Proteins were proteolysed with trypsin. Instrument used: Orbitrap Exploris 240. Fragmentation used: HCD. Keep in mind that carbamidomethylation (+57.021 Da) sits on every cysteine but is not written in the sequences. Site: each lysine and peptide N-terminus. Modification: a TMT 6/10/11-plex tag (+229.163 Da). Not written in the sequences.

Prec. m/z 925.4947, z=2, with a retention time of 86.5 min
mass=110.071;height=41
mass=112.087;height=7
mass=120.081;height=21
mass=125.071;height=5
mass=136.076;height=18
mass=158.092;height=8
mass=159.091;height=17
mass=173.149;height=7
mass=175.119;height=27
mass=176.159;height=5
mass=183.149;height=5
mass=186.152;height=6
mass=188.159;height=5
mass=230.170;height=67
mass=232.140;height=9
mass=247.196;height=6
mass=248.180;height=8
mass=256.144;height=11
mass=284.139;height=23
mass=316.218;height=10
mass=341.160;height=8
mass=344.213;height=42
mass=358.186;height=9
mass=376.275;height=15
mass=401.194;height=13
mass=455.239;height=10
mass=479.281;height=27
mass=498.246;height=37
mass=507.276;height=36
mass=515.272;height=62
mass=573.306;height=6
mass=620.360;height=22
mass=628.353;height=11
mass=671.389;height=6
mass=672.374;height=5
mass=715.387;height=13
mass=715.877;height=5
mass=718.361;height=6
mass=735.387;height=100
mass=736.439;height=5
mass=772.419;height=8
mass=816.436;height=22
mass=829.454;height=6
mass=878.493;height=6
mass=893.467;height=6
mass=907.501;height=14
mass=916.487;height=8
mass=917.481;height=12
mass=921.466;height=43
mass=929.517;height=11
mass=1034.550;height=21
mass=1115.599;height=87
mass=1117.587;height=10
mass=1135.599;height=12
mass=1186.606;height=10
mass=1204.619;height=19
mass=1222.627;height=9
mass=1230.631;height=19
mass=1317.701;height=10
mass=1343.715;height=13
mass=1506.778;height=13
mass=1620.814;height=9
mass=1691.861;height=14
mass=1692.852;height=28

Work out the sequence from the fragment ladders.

In neutral form, the 2+ precursor at m/z 925.4947 has a mass of 1848.975 Da.

Start at 19.018 (water plus a proton) and follow the y series from the C-terminus:
y1 175.119: +156.101 = R
y2 232.140: +57.021 = G
y4 515.272: +283.132 = a gap consistent with P + W
y5 628.353: +113.081 = L/I
y6 715.387: +87.034 = S
y7 816.436: +101.049 = T
y8 929.517: +113.081 = L/I
y9 1115.599: +186.082 = W
y10 1230.631: +115.032 = D
y11 1343.715: +113.084 = L/I
y12 1506.778: +163.063 = Y
Delta mass, final y ion to intact peptide (MH+): 343.20 = N with the terminal +229.16

Take a proton (1.007) as the start and read the b series from the N-terminus:
b1 344.213: +343.206 = N with the terminal +229.16
b2 507.276: +163.063 = Y
b3 620.360: +113.084 = L/I
b4 735.387: +115.027 = D
b5 921.466: +186.079 = W
b6 1034.550: +113.084 = L/I
b7 1135.599: +101.049 = T
b8 1222.627: +87.028 = S

Reading, N- to C-terminus: NYLDWLTSL<gap 283.132>GR (unresolved stretches are given as masses). L = Leu or Ile.

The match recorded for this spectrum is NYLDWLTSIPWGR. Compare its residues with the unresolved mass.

- PW: calculated 283.132, observed 283.132
Its calculated mass is 1848.973 Da, and the precursor gives 1848.975.

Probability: 99%
Marked peaks: {"112.087": "immonium R-NH3", "136.076": "immonium Y", "158.092": "y(1)-NH3", "159.091": "immonium W", "175.119": "y(1)", "230.170": "intact tag", "232.140": "y(2)", "256.144": "internal-PW-CO", "284.139": "internal-PW", "316.218": "a(1)", "341.160": "internal-PWG", "344.213": "b(1)", "401.194": "y(3)-NH3", "479.281": "a(2)", "498.246": "y(4)-NH3", "507.276": "b(2)", "515.272": "y(4)", "620.360": "b(3)", "628.353": "y(5)", "715.387": "y(6)", "718.361": "b(4)-NH3", "735.387": "b(4)", "816.436": "y(7)", "893.467": "a(5)", "916.487": "precursor-H2O^2+", "921.466": "b(5)", "929.517": "y(8)", "1034.550": "b(6)", "1115.599": "y(9)", "1117.587": "b(7)-H2O", "1135.599": "b(7)", "1204.619": "b(8)-H2O", "1222.627": "b(8)", "1230.631": "y(10)", "1317.701": "b(9)-H2O", "1343.715": "y(11)", "1506.778": "y(12)"}